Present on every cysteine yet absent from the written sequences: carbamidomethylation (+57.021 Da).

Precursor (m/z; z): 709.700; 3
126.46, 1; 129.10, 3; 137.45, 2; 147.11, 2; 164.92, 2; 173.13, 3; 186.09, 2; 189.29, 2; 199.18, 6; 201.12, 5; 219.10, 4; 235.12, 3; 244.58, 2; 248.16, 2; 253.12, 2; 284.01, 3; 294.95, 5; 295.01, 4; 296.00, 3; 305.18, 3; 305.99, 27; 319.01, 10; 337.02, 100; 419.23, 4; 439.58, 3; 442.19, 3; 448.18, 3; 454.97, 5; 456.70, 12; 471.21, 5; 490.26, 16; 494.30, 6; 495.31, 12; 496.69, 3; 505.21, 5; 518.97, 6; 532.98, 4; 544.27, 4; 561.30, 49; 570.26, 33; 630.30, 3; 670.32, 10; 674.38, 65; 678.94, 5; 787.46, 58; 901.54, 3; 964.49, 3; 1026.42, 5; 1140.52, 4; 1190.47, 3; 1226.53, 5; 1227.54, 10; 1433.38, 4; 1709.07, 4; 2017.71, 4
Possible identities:
  LSPGSAENNGNANILIAANGTK picked at isotope +1	90%
PTMs: none; Calculated mass: 2125.0764 Da; Share of listed intensity explained: 40%; Bonds covered: 10 of 21
Assignments:
129.10: y1-H2O
147.11: y1
173.13: a2
201.12: b2
248.16: y2
305.18: y3
419.23: y4
442.19: internal PGSAE
490.26: y5
544.27: y6-NH3
561.30: y6
674.38: y7
787.46: y8
1226.53: b13

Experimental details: The specimen is from Homo sapiens. These are HCD spectra.